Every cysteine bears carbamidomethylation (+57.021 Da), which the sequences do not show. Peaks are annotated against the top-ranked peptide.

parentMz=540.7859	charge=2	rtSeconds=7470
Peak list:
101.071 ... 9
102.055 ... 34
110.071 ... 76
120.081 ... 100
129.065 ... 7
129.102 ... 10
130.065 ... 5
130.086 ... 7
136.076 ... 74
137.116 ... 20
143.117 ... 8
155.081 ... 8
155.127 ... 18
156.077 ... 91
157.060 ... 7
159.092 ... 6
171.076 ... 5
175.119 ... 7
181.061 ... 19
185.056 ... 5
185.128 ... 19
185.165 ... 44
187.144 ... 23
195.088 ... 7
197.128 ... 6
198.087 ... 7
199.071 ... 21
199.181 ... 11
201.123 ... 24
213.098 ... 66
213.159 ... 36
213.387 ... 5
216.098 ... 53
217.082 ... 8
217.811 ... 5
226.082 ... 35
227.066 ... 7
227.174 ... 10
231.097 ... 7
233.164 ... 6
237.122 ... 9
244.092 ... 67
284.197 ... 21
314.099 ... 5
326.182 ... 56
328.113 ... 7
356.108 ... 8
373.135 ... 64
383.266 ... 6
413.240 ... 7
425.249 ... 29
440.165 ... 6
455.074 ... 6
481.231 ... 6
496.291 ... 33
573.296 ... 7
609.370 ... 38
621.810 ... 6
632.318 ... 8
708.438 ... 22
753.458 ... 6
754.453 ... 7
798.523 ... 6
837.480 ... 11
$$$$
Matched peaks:
156.077,y1 +H
213.098,y2 +G
326.182,y3 +L
425.249,y4 +V
496.291,y5 +A
609.370,y6 +L
708.438,y7 +V
837.480,y8 +E
244.092,b2 +NE
373.135,b3 +E
195.088,y2-H2O
226.082,b2-H2O
227.066,b2-NH3
356.108,b3-NH3
216.098,a2
185.128,int(LA)
185.165,int(VL-CO)
213.159,int(VL)
284.197,int(VLA)
383.266,int(VLAV)
413.240,int(EVLA)
102.055,immonium E
110.071,immonium H
Sequence: NEEVLAVLGH, probability 0.99
Modifications: none | Molecular formula: C47H77N13O16 | Calculated monoisotopic mass: 1079.5611 Da | Intensity explained: 61% | Organism: Homo sapiens | Observed mass: 1079.557 Da | Residues whose order the peaks leave open: N1-E2

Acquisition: Sample species: Homo sapiens. The sample: material: formalin-fixed paraffin-embedded tumor tissue; clinical group: diffuse large B-cell lymphoma; mixed: patient tumor and super-SILAC cell line standard; extract: tryptic peptides, strong anion exchange fractionation. How were the ions fragmented? By HCD.